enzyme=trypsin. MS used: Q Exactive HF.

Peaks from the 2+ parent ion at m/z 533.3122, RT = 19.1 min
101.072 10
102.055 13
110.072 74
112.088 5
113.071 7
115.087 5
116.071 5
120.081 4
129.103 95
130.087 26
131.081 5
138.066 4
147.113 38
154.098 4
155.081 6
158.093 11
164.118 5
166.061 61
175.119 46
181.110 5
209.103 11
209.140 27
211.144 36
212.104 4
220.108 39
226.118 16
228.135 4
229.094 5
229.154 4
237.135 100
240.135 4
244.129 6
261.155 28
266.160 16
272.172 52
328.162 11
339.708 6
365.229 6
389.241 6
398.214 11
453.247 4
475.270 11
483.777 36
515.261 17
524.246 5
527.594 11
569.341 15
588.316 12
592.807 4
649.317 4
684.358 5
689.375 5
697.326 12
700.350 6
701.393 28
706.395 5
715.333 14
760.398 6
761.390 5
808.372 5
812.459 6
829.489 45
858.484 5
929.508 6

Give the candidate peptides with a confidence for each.
VHKINNVNK
Confidence: high

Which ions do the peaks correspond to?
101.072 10 unassigned
102.055 13 unassigned
110.072 74 imm H
112.088 5 unassigned
113.071 7 unassigned
115.087 5 unassigned
116.071 5 unassigned
120.081 4 unassigned
129.103 95 y_1-H2O
130.087 26 y_1-NH3
131.081 5 unassigned
138.066 4 unassigned
147.113 38 y_1
154.098 4 unassigned
155.081 6 unassigned
158.093 11 unassigned
164.118 5 unassigned
166.061 61 unassigned
175.119 46 unassigned
181.110 5 unassigned
209.103 11 unassigned
209.140 27 a_2
211.144 36 unassigned
212.104 4 unassigned
220.108 39 unassigned
226.118 16 unassigned
228.135 4 internal IN
229.094 5 internal NN
229.154 4 unassigned
237.135 100 b_2
240.135 4 unassigned
244.129 6 y_2-NH3
261.155 28 y_2
266.160 16 internal HK
272.172 52 unassigned
328.162 11 internal NNV
339.708 6 unassigned
365.229 6 b_3
389.241 6 unassigned
398.214 11 unassigned
453.247 4 unassigned
475.270 11 unassigned
483.777 36 y_8²⁺
515.261 17 unassigned
524.246 5 unassigned
527.594 11 unassigned
569.341 15 unassigned
588.316 12 unassigned
592.807 4 unassigned
649.317 4 unassigned
684.358 5 unassigned
689.375 5 b_6-NH3
697.326 12 unassigned
700.350 6 unassigned
701.393 28 y_6
706.395 5 b_6
715.333 14 unassigned
760.398 6 unassigned
761.390 5 unassigned
808.372 5 unassigned
812.459 6 y_7-NH3
829.489 45 y_7
858.484 5 unassigned
929.508 6 unassigned